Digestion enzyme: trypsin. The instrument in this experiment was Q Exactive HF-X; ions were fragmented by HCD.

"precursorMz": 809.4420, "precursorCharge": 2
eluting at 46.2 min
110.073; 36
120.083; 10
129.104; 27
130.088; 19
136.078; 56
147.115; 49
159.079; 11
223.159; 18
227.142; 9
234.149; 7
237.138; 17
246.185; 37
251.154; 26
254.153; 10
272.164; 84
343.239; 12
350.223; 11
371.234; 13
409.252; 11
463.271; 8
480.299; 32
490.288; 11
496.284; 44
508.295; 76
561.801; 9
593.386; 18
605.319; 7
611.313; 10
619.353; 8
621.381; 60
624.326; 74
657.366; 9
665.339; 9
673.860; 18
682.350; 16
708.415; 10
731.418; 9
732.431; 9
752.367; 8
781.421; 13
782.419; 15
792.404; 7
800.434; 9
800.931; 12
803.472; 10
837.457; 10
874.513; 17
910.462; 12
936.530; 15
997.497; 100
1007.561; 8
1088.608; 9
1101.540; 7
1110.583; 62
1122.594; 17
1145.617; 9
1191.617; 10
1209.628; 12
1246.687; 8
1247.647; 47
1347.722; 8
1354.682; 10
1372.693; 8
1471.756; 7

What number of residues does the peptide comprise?
Peptide length = 15 residues.

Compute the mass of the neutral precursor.
In daltons, 1616.869, from (m/z − 1.00728) × 2.

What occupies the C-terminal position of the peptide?
Residue: lysine (K).

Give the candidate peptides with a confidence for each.
TGLVHISEVADSYVK [99%]

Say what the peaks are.
| m/z | ion |
|---|---|
| 110.073 | imm(H) |
| 129.104 | y1-H2O |
| 130.088 | y1-NH3 |
| 136.078 | imm(Y) |
| 147.115 | y1 |
| 159.079 | b2 |
| 223.159 | internal-HI-CO |
| 237.138 | internal-VH |
| 246.185 | y2 |
| 251.154 | internal-HI |
| 254.153 | b3-H2O |
| 272.164 | b3 |
| 343.239 | a4 |
| 350.223 | internal-LVH |
| 371.234 | b4 |
| 409.252 | y3 |
| 480.299 | a5 |
| 490.288 | b5-H2O |
| 496.284 | y4 |
| 508.295 | b5 |
| 561.801 | b11++ |
| 593.386 | a6 |
| 605.319 | b12++ |
| 611.313 | y5 |
| 621.381 | b6 |
| 624.326 | y11++ |
| 673.860 | y12++ |
| 682.350 | y6 |
| 708.415 | b7 |
| 781.421 | y7 |
| 800.434 | p-H2O++ |
| 800.931 | p-NH3++ |
| 837.457 | b8 |
| 910.462 | y8 |
| 936.530 | b9 |
| 997.497 | y9 |
| 1007.561 | b10 |
| 1110.583 | y10 |
| 1122.594 | b11 |
| 1191.617 | b12-H2O |
| 1209.628 | b12 |
| 1247.647 | y11 |
| 1354.682 | b13-H2O |
| 1372.693 | b13 |
| 1471.756 | b14 |

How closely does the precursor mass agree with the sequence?
Calculated m/z: 809.4278; error: +17.6 ppm.

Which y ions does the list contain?
y1, y2, y3, y4, y5, y6, y7, y8, y9, y10, y11 and y12.

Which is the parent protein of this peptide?
Putative RNA degradation protein (BTBSAS_60010, A0A1D2JZ21, Brochothrix thermosphacta), residues 30 to 44.